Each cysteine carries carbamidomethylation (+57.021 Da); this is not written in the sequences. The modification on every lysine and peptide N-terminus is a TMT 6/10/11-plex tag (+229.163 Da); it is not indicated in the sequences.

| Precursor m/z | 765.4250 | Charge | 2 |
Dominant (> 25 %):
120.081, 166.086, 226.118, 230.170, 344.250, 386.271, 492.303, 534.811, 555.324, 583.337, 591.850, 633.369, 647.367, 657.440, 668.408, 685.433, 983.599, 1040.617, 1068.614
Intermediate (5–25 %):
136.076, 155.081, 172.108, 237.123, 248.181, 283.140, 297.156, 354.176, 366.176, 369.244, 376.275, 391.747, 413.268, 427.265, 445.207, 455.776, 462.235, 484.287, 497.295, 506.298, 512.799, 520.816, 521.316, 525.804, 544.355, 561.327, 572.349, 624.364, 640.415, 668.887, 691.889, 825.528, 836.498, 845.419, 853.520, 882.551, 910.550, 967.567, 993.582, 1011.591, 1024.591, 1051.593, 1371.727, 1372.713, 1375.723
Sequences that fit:
* RWLPAGTGPQAF (confidence 99%)
Molecular formula: C69[13C]4H109N18[15N]O17; Calculated mass: 1528.8353 Da; Precursor mass error: +0.1 ppm; Matched intensity: 68%; Source protein: Vasodilator-stimulated phosphoprotein (VASP, P50552); Location: 22-33; Species: Homo sapiens; Termini: one end was not made by the enzyme
Fragment annotation:
y1 +F	166.086
y2 +A	237.123
y4 +PQ	462.235
y9	845.419
b1 +R	386.271
b2 +W	572.349
b3 +L	685.433
b5 +PA	853.520
b6 +G	910.550
b6++	455.776
b7 +T	1011.591
b7++	506.298
b8 +G	1068.614
b8++	534.811
b9++ +P	583.337
b10++ +Q	647.367
y4-NH3	445.207
b2-NH3	555.324
b3-NH3	668.408
b5-NH3	836.498
b7-H2O	993.582
b7-H2O++	497.295
b8-NH3	1051.593
b8-H2O++	525.804
a2	544.355
a3	657.440
a5	825.528
a6	882.551
a7	983.599
a8	1040.617
GP internal	155.081
PQ internal	226.118
GPQ internal	283.140
PQA internal	297.156
GPQA internal	354.176
imm(F)	120.081
whole tag	230.170

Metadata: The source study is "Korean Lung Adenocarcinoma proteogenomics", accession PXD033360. Sample from Homo sapiens. Recorded for this sample: material: lung tissue; clinical group: never-smoker lung adenocarcinoma without EGFR or ALK alteration; extract: tryptic peptides, high-pH reversed-phase fraction, global proteome; fraction: 15. Enzymatic digestion was performed using trypsin. Spectra were acquired by HCD fragmentation; the instrument was Q Exactive.